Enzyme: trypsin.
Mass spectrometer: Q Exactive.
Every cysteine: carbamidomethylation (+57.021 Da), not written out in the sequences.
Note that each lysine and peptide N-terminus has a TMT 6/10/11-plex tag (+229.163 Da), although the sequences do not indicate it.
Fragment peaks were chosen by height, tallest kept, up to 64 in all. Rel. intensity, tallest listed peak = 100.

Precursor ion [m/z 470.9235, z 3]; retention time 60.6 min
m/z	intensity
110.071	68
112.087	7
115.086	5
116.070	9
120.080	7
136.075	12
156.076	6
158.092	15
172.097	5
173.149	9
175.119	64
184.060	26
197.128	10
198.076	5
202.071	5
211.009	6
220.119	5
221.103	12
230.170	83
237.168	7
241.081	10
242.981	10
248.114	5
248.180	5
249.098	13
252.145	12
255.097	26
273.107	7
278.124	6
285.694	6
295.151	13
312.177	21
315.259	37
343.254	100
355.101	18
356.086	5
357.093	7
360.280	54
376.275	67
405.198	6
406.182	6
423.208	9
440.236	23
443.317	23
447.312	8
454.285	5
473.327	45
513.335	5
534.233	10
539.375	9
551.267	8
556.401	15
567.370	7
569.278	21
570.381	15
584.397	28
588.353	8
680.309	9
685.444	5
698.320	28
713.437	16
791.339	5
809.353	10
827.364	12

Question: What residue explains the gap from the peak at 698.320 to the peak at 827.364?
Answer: Spacing 129.044 -> glutamate (E), residue mass 129.043.

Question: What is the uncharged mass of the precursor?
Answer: 1409.749 Da, which is the difference m/z − 1.00728 multiplied by 3.

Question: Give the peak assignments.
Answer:
y1 +R	175.119
y2 +H	312.177
y3 +Q	440.236
y4 +E	569.278
y5 +E	698.320
y6 +E	827.364
b1 +L	343.254
b3 +QL	584.397
b4 +E	713.437
y1-NH3	158.092
y2-NH3	295.151
y3-NH3	423.208
y4-H2O	551.267
y5-H2O	680.309
y6-H2O	809.353
b2-NH3	454.285
b3-NH3	567.370
a1	315.259
a2	443.317
a3	556.401
a4	685.444
imm. H	110.071
imm. R-NH3	112.087
intact tag	230.170

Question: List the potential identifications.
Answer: LQLEEEQHR
Reliability: very strong
Other candidates: n/a

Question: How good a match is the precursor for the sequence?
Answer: Calculated m/z: 470.9228; error: +1.5 ppm.

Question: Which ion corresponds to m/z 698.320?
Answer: mz=698.320; ion=y5; description=the last 5 residues (EEQHR), charge 1+

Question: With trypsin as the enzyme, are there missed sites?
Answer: None were missed.